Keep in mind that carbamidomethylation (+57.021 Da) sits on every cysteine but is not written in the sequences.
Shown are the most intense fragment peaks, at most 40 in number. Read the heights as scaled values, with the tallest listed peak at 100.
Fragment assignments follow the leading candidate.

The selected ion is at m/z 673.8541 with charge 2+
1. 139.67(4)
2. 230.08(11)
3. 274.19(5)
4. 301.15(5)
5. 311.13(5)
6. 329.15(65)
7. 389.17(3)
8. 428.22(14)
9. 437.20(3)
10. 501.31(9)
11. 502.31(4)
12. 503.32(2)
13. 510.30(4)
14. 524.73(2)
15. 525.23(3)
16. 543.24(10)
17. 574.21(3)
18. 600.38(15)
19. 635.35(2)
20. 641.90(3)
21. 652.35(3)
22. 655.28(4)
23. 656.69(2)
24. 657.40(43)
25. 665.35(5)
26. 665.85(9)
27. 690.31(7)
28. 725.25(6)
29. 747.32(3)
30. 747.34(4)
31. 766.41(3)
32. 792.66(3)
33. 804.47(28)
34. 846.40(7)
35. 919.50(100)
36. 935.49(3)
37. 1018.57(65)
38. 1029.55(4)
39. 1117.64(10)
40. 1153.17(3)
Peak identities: 230.08 (b2), 274.19 (y2), 301.15 (a3), 311.13 (b3-H2O), 329.15 (b3), 428.22 (b4), 501.31 (y4), 525.23 (b5-H2O), 543.24 (b5), 600.38 (y5), 657.40 (y6), 665.35 (precursor-NH3²⁺), 690.31 (b6), 747.32 (b7), 804.47 (y7), 846.40 (b8), 919.50 (y8), 1018.57 (y9), 1117.64 (y10)
Top candidate: NDVVDFGVNLVR, 99%
Monoisotopic mass: 1345.6990 Da | Measured neutral mass: 1345.694 Da | Peptide ends: one end was not made by the enzyme | Order not shown by the fragments: N1-D2, N9-L10, V11-R12

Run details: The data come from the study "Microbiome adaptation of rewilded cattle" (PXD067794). The sample was taken from Bos taurus. The sample: material: feces; setting: rewilded free-ranging herd, forest and coastal foraging; extract: microbial cell protein, in-gel tryptic digest. The protease here was trypsin. Recorded on timsTOF Pro.